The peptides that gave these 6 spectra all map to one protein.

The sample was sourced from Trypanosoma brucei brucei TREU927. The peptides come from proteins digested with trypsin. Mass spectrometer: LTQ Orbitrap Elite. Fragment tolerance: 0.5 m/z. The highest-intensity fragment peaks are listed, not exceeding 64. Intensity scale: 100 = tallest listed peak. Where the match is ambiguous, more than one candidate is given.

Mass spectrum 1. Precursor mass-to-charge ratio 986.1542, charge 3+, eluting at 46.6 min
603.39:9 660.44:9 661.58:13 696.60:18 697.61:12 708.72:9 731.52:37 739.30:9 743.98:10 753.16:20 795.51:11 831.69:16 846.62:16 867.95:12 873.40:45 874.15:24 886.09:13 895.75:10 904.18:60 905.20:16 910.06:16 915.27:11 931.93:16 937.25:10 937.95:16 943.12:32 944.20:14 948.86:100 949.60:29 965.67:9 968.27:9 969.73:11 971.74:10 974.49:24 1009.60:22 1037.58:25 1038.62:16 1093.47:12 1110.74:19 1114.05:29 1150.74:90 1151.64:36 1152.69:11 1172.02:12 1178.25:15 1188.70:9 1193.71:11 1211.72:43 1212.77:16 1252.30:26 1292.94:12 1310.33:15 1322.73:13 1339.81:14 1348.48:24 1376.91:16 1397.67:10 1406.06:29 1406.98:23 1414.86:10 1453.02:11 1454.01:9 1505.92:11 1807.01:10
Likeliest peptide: IPENPREWQPEQLQTTYDAIREDK - very strong, 99%
Interpreted peaks:
y23+++: 948.86
b9+: 1150.74
y15++: 904.18
y21+++ or b14++: 873.40
y10+: 1211.72
y6+: 731.52
b9+ isotope: 1151.64
b23++: 1406.06
y20++: 1252.30
b22++: 1348.48
b16++: 974.49
y8+: 1009.60
b12++: 753.16
y9+: 1110.74
b11+: 1376.91
y10+ isotope: 1212.77
y7+: 846.62
y11+: 1339.81
y11-NH3+: 1322.73
b15-H2O++: 915.27
y10-H2O+: 1193.71
b12-H2O++: 743.98
y15+: 1807.01
y5+: 660.44
y16++: 968.27
y15+++: 603.39
b16-H2O++: 965.67

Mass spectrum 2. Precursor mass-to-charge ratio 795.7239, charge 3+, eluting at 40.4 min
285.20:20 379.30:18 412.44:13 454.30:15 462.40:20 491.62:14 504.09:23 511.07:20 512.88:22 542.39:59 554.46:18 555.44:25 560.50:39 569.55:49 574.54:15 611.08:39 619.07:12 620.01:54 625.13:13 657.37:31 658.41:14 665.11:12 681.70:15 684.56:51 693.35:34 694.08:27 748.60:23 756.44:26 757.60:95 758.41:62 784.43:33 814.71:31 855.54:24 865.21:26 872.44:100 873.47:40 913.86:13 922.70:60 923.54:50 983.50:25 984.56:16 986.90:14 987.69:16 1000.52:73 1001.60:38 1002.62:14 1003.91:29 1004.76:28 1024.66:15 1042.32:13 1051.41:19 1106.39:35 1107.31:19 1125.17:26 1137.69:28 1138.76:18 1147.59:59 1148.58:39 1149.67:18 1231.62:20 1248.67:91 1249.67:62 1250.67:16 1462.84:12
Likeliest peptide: HFKPGQEVTITFQNTDYGFR - very strong, 99%
Interpreted peaks:
y7+: 872.44
b13++: 757.60
y10+: 1248.67
y8+: 1000.52
y10+ isotope: 1249.67
y6+: 758.41
b16++: 922.70
y9+: 1147.59
y4+: 542.39
b11++: 620.01
b12-H2O++: 684.56
b10++: 569.55
y7+ isotope: 873.47
y9+ isotope: 1148.58
b11-H2O++: 611.08
b10-H2O++: 560.50
y8+ isotope: 1001.60
b19++: 1106.39
b12++: 693.35
b14++: 814.71
y5+: 657.37
b17++: 1003.91
b10+: 1137.69
b15++: 865.21
y8-NH3+: 983.50
b13-H2O++: 748.60
b9++: 512.88
y10-NH3+: 1231.62
b8++: 462.40
b2+: 285.20
y18++: 1051.41
b10+ isotope: 1138.76
y3+: 379.30
y8-NH3+ isotope: 984.56
y11++: 681.70
y9++: 574.54
b9+: 1024.66
y17++: 986.90
y5+ isotope: 658.41
y18-H2O++: 1042.32
y10++: 625.13
y12+: 1462.84

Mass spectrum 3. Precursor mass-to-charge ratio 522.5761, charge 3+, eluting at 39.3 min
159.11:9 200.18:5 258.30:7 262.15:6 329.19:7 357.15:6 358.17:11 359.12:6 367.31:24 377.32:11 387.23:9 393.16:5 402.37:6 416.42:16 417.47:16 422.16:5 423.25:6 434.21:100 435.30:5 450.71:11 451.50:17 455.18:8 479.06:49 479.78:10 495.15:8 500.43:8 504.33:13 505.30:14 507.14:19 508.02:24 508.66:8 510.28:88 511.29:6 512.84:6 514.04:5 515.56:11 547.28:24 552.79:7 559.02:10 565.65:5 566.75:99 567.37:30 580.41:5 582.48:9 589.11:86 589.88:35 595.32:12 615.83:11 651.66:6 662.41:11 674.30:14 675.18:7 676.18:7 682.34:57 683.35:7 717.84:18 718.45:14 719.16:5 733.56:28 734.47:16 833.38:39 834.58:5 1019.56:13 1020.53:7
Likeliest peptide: HGFDGGYVWLGDSR - very strong, 99%
Interpreted peaks:
y4+: 434.21
b10++: 566.75
b9++: 510.28
b8+: 833.38
y6+: 733.56
y6++: 367.31
y5+: 547.28
b9+: 1019.56
b11++: 595.32
y3+: 377.32
immonium W: 159.11
b9+ isotope: 1020.53
y2+: 262.15
y4+ isotope: 435.30
b8+ isotope: 834.58

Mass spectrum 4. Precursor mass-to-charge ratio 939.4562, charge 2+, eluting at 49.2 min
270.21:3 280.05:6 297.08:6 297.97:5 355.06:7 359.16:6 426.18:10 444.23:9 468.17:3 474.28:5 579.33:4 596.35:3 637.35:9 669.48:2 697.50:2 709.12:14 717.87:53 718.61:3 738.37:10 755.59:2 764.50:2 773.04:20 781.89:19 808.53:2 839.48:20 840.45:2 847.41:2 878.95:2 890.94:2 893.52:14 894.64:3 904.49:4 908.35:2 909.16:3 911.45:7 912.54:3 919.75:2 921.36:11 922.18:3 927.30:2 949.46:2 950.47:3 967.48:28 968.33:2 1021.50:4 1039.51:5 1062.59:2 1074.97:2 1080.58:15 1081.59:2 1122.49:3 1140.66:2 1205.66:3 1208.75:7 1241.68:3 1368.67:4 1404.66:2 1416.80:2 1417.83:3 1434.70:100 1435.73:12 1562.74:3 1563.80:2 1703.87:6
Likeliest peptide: EWQPEQLQTTYDAIR - very strong, 99%
Interpreted peaks:
y12+: 1434.70
y12++: 717.87
y8+: 967.48
y7+: 839.48
y13-H2O++: 773.04
y13++: 781.89
y9+: 1080.58
y12-H2O++: 709.12
b7-H2O+: 893.52
y12+ isotope: 1435.73
y6+: 738.37
b3-H2O+: 426.18
y5+: 637.35
b3+: 444.23
y10+: 1208.75
b7+: 911.45
y3+: 359.16
b14+: 1703.87
y4+: 474.28
b8+: 1039.51
b8-H2O+: 1021.50
y8-NH3+: 950.47
b9-H2O+: 1122.49
b7+ isotope: 912.54
y2-H2O+: 270.21
b7-H2O+ isotope: 894.64
b10+: 1241.68
y12-NH3+: 1417.83
y9-H2O+: 1062.59
y7+ isotope: 840.45
y12-H2O+: 1416.80
y11++: 669.48
y9+ isotope: 1081.59
y8-H2O+: 949.46
b11+: 1404.66
y8+ isotope: 968.33

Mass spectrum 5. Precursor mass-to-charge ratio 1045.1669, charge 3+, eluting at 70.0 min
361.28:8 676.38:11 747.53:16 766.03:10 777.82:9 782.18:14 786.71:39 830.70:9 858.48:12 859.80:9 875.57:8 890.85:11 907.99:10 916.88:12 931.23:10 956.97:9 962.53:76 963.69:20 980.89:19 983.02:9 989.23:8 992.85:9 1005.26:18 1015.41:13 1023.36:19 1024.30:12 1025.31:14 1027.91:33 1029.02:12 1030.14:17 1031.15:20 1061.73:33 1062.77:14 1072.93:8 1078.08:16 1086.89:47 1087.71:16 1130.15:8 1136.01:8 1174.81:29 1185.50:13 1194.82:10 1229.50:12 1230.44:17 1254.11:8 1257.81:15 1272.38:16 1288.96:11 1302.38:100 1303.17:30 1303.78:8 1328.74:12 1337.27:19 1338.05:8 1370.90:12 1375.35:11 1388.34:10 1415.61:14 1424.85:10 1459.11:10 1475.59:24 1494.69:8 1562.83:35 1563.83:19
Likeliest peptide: SPPLYM(ox)YFRDEFPATQLVSQADVEDAK - very strong, 99%
Interpreted peaks:
y12+: 1302.38
y9+: 962.53
b18++: 1086.89
y15++: 786.71
b12+: 1562.83
y10+: 1061.73
y11+: 1174.81
y25++: 1475.59
y9+ isotope: 963.69
b16++: 980.89
b12+ isotope: 1563.83
y7+: 747.53
y10+ isotope: 1062.77
b11+: 1415.61
b12++: 782.18
b8+: 1015.41
y8-NH3+: 858.48
b15++: 916.88
y22++: 1288.96
y6+: 676.38
b25++: 1459.11
y22+++ or y16++: 859.80
b13++: 830.70
b26++: 1494.69
y8+: 875.57
b19++: 1130.15

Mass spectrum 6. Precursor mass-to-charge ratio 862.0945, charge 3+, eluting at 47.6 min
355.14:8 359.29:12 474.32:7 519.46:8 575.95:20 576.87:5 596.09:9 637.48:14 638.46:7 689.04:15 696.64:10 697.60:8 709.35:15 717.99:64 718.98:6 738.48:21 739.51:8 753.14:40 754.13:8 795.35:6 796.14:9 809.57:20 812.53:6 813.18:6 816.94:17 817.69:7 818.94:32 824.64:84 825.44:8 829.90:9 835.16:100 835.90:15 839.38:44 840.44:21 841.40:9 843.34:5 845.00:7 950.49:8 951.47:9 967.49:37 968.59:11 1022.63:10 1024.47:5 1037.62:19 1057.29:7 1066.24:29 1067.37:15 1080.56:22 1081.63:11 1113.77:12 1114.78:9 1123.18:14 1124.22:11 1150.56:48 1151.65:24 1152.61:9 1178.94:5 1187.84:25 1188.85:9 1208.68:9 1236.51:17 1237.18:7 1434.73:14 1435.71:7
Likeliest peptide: IPENPREWQPEQLQTTYDAIR - very strong, 99%
Interpreted peaks:
y20+++: 824.64
y12++: 717.99
b9+: 1150.56
y7+: 839.38
b12++: 753.14
y8+: 967.49
y17++: 1066.24
y19++: 1187.84
b9+ isotope: 1151.65
y9+: 1080.56
y6+: 738.48
y7+ isotope: 840.44
b9++: 575.95
b13++: 809.57
y20++: 1236.51
b11++: 689.04
y18++: 1123.18
y12+: 1434.73
b18++: 1113.77
y3+: 359.29
y9+ isotope: 1081.63
y8+ isotope: 968.59
b8+: 1022.63
y10+: 1208.68
y6+ isotope: 739.51
y8-NH3+: 950.49
y4+: 474.32
y12+ isotope: 1435.71

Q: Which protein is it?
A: Large ribosomal subunit protein uL3m (Tb03.5L5.850, Q580R4).

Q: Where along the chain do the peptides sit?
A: IPENPREWQPEQLQTTYDAIR (77-97), IPENPREWQPEQLQTTYDAIREDK (77-100), EWQPEQLQTTYDAIR (83-97), HFKPGQEVTITFQNTDYGFR (237-256), HGFDGGYVWLGDSR (262-275), SPPLYMYFRDEFPATQLVSQADVEDAK (383-409).

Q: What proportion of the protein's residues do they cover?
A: Coverage by residue: 85 of 473 (18%).